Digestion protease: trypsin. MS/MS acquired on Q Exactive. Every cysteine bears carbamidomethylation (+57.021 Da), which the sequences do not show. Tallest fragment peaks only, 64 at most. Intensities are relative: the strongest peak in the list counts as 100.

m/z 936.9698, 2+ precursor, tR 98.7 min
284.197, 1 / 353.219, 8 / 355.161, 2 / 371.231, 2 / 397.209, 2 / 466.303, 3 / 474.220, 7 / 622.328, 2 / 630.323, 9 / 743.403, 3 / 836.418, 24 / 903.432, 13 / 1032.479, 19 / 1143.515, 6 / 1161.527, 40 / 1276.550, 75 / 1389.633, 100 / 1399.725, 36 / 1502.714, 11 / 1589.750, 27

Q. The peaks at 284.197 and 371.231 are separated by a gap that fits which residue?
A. Gap 87.034: serine (S), residue mass 87.032.

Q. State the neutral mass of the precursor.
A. In daltons, 1871.925, from (m/z − 1.00728) × 2.

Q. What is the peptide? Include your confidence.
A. GIISILDEECLRPGEAT (prob. 99%)

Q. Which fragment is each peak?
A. y5 = 474.220 | y6 = 630.323 | y7 = 743.403 | y8 = 903.432 | y9 = 1032.479 | y10 = 1161.527 | y11 = 1276.550 | y12 = 1389.633 | y13 = 1502.714 | y14 = 1589.750 | b3 = 284.197 | b4 = 371.231 | b12 = 1399.725 | y10-H2O = 1143.515 | b4-H2O = 353.219 | b5-H2O = 466.303 | internal PGEA = 355.161

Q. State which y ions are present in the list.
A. y5, y6, y7, y8, y9, y10, y11, y12, y13 and y14.

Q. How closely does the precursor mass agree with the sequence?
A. Calculated m/z: 936.9722; error: -2.6 ppm.

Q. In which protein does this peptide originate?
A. Unconventional myosin-Ic (MYO1C, O00159), residues 489 to 505.

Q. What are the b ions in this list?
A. b3, b4 and b12.